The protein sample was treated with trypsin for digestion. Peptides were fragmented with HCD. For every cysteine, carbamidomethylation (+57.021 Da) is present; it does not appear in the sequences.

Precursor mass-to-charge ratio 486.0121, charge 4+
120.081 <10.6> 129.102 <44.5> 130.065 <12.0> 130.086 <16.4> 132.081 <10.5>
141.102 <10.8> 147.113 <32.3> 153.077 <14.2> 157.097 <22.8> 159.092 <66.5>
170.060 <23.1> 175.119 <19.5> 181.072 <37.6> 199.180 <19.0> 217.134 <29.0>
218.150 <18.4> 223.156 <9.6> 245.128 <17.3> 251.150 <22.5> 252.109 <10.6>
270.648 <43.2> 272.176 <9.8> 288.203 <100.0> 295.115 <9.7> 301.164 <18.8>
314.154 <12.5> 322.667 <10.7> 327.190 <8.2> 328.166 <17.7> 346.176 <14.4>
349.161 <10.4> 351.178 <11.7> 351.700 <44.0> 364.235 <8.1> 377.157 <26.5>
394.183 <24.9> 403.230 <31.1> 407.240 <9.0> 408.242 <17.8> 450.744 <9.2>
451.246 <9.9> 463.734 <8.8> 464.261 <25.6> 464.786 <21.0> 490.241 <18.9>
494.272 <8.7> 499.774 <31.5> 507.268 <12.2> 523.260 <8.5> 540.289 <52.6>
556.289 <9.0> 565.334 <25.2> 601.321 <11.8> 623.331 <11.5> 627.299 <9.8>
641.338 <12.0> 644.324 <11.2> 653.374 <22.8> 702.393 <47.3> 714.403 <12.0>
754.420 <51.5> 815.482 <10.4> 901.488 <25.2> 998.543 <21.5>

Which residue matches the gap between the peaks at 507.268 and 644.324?
The step is 137.056; histidine (H) has residue mass 137.059 and matches it.

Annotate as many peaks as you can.
F immonium (120.081), a1 (153.077), W immonium (159.092), y1 (175.119), b1 (181.072), int. PF-CO (217.134), int. LH-CO (223.156), int. PF (245.128), int. LH (251.150), y4++ (270.648), y2 (288.203), b2 (295.115), b5-NH3++ (314.154), b5++ (322.667), y5++ (327.190), int. PFT-H2O (328.166), int. PFT (346.176), int. LHL (364.235), b3-NH3 (377.157), b3 (394.183), y3 (403.230), y7++ (451.246), b7-NH3++ (463.734), int. NVLH (464.261), b4-NH3 (490.241), y8++ (499.774), b4 (507.268), y4-NH3 (523.260), y4 (540.289), b5-NH3 (627.299), b5 (644.324), y5 (653.374), y6 (754.420), y7 (901.488), y8 (998.543)

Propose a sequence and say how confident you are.
1) [Carbamyl]-HNVLHLWPFTIHDLR [99%]